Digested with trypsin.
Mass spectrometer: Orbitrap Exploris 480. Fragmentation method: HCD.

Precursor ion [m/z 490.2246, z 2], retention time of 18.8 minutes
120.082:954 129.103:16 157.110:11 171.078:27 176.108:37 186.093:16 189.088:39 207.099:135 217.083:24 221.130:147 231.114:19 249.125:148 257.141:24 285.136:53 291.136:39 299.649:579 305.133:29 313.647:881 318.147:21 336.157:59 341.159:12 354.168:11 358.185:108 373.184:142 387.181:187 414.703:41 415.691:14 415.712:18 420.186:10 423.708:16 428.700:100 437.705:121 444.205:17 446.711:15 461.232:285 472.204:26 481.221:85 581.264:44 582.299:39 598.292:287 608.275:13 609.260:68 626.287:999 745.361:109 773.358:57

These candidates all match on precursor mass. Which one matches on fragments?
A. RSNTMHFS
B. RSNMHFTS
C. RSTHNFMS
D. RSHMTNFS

Answer B: RSNMHFTS. The counts of b and y ions that match are 2 for A, 8 for B, 1 for C and 1 for D.

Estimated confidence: very likely, 95%
Fragment matches: [(120.08, "imm(F)"), (189.09, "y(2)-18"), (207.10, "y(2)"), (221.13, "int FT-28"), (231.11, "int FT-18"), (249.13, "int FT"), (257.14, "int HF-28"), (285.14, "int HF"), (305.13, "b(5)-17^2"), (313.65, "b(5)^2"), (336.16, "y(3)-18"), (341.16, "b(3)-17"), (354.17, "y(3)"), (358.19, "b(3)"), (387.18, "b(6)^2"), (428.70, "b(7)-18^2"), (437.71, "b(7)^2"), (472.20, "b(4)-17"), (481.22, "parent-18^2"), (598.29, "a(5)"), (608.28, "b(5)-18"), (609.26, "b(5)-17"), (626.29, "b(5)"), (745.36, "a(6)"), (773.36, "b(6)")]